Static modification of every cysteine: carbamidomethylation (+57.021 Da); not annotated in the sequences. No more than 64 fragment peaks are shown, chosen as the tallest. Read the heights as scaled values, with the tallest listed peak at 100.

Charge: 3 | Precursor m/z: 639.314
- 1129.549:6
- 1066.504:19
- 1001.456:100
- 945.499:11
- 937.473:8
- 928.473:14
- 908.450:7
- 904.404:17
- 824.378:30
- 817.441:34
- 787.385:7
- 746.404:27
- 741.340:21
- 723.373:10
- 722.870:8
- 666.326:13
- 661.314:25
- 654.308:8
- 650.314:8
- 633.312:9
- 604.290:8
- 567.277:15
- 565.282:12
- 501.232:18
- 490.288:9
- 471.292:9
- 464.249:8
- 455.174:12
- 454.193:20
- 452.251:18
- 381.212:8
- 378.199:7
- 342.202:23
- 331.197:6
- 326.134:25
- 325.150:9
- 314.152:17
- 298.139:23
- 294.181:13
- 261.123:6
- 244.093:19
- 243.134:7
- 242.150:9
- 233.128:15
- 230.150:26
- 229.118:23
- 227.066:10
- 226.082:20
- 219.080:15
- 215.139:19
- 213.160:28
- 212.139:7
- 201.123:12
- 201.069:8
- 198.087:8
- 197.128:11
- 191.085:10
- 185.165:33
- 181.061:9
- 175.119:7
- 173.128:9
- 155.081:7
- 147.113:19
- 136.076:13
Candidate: QDVEITTKPYSSDASFK
Posterior probability: 99%
Modified residues: none | Formula: C84H130N20O31 | Theoretical neutral mass: 1914.9211 Da | Bond coverage: 13 of 16 | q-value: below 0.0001 | Protein match: Extracellular protein (VSAL_II0252, B6EQM9) | Residues: 307-323 | Observed mass: 1914.920 Da | Order not shown by the fragments: Q1-D2, V3-E4
Ions assigned: Y immonium (136.076), y(1) (147.113), int(IT-H2O) (197.128), int(VE-CO) (201.123), int(TK-H2O) (212.139), int(IT) (215.139), b(2)-H2O (226.082), b(2)-NH3 (227.066), int(VE) (229.118), int(TK) (230.150), int(PY-CO) (233.128), int(EI) (243.134), b(2) (244.093), int(PY) (261.123), y(2) (294.181), b(3)-H2O (325.150), b(3)-NH3 (326.134), int(TTK) (331.197), int(VEI) (342.202), y(3) (381.212), y(4) (452.251), b(4)-H2O (454.193), b(4)-NH3 (455.174), y(9)²⁺ (501.232), y(10)²⁺ (565.282), y(5) (567.277), precursor-H2O³⁺ (633.312), y(6) (654.308), y(12)²⁺ (666.326), y(13)²⁺ (722.870), y(13)²⁺ 13C (723.373), y(7) (741.340), b(7) (787.385), y(8) (904.404), y(9) (1001.456), y(10) (1129.549)

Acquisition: In terms of species, the sample is from Aliivibrio salmonicida LFI1238. Sample details: strain: LFI1238; medium: minimal medium with 1% beta-chitin as sole carbon source; time: mid-exponential phase. Enzyme: trypsin. Data were collected with HCD fragmentation on Q Exactive.